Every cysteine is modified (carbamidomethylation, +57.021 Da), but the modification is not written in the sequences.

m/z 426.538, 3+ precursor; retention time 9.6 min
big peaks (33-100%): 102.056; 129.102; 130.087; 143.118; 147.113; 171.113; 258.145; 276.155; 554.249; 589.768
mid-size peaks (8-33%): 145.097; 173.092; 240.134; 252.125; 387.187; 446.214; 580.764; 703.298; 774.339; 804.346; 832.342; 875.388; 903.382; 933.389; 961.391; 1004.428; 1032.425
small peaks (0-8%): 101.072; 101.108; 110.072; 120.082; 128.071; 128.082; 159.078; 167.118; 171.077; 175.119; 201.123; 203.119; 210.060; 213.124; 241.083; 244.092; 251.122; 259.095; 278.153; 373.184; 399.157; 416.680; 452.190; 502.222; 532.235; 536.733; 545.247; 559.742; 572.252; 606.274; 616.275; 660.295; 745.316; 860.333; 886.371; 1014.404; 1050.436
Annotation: 147.113: y1; 276.155: y2; 606.274: y5; 446.214: y7++; 554.249: y9++; 589.768: y10++; 171.113: b2; 387.187: b4; 129.102: y1-H2O; 130.087: y1-NH3; 258.145: y2-H2O; 251.122: y4-H2O++; 545.247: y9-H2O++; 580.764: y10-H2O++; 143.118: a2; 145.097: int(AT-CO); 173.092: int(AT); 241.083: int(EE-H2O); 244.092: int(NE); 259.095: int(EE); 373.184: int(TDR); 502.222: int(TDRE); 101.108: Imm-K; 102.056: Imm-E
Matches:
- VATDRESNEEK | 99%
Chemical formula: C50H84N16O23
Theoretical neutral mass: 1276.5895 Da
Bond coverage: 6 of 10
Source protein: Methionine aminopeptidase 2 (map-2, H1UBK1)
Position in protein: 133-143
Precursor neutral mass: 1276.592 Da
Stretches of unproven order: T3-D4, R5-E6, S7-E9

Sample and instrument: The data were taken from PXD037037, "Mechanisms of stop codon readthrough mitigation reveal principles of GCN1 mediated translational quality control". Species listed for the study: Caenorhabditis elegans and Homo sapiens. Proteolysis: trypsin. Instrument = Q Exactive HF; fragmentation = HCD.